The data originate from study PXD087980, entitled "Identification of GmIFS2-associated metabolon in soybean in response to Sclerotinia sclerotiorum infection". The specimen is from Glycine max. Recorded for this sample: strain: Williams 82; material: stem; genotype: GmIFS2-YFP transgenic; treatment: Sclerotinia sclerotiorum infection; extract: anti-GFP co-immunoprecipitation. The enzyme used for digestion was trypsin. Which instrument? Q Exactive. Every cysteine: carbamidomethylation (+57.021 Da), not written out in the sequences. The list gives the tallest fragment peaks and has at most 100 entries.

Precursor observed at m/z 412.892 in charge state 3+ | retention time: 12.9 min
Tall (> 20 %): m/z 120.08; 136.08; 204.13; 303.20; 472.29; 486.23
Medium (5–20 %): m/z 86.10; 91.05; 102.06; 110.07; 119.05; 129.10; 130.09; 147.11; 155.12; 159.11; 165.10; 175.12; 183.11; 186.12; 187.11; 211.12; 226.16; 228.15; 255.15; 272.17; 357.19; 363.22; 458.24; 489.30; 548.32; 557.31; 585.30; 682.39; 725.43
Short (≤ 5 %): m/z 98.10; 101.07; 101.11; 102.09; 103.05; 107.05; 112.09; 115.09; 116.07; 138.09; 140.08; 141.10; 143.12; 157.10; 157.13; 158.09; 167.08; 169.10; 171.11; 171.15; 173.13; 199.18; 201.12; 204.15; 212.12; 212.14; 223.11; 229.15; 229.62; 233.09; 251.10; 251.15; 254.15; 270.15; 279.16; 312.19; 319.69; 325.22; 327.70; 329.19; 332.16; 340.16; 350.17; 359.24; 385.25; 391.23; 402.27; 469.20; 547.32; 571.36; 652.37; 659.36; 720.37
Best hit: AREEVYSVVGK
ID confidence: 99%
Mods: none
Elemental formula: C54H89N15O18
Measured neutral mass: 1235.654 Da
Matched peaks: 101.11 is Imm-K, 102.06 is Imm-E, 112.09 is Imm-R-NH3, 129.10 is y_1-H2O, 130.09 is y_1-NH3, 136.08 is Imm-Y, 147.11 is y_1, 157.10 is internal VG, 186.12 is y_2-H2O, 187.11 is y_2-NH3, 204.13 is y_2, 211.12 is b_2-NH3, 223.11 is internal YS-CO, 228.15 is b_2, 233.09 is internal YS-H2O, 251.10 is internal YS, 303.20 is y_3, 329.19 is a_3, 332.16 is internal VYS-H2O, 340.16 is b_3-NH3, 350.17 is internal VYS, 357.19 is b_3, 402.27 is y_4, 458.24 is a_4, 469.20 is b_4-NH3, 486.23 is b_4, 489.30 is y_5, 557.31 is a_5, 585.30 is b_5, 652.37 is y_6